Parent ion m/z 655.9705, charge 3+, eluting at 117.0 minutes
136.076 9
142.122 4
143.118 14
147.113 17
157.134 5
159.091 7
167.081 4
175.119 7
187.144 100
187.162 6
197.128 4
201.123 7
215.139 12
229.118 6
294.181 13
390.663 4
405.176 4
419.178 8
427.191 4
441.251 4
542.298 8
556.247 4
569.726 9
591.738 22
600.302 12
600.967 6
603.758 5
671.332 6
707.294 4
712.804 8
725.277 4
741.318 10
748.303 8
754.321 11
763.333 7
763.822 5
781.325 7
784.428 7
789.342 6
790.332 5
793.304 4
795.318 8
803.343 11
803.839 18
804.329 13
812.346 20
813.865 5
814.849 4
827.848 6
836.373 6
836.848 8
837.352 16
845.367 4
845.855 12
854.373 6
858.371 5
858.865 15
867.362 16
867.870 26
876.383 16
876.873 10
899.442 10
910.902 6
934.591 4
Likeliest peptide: TLQGVNETWDLETFFK, carrying a potassium ion in place of a proton (+37.956 Da) at an undetermined site (probable, 90%)
Annotation: 147.11: y1 | 294.18: y2 | 441.25: y3 | 542.30: y4 | 671.33: y5 | 784.43: y6 | 899.44: y7 | 812.35: y13^2 | 876.38: y14^2 | 215.14: b2 | 803.34: y13-H2O^2 | 803.84: y13-NH3^2 | 867.87: y14-NH3^2 | 197.13: b2-H2O | 187.14: a2 | 201.12: int(DL-CO) | 229.12: int(DL) | 159.09: immonium W

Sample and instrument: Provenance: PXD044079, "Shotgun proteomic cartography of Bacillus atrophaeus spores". The analysed material came from Bacillus atrophaeus ATCC 9372. The sample: strain: ATCC 9372; material: spores; extract: SDS-PAGE single band, trypsin digest. The proteins underwent trypsin digestion. Instrument: Q Exactive HF.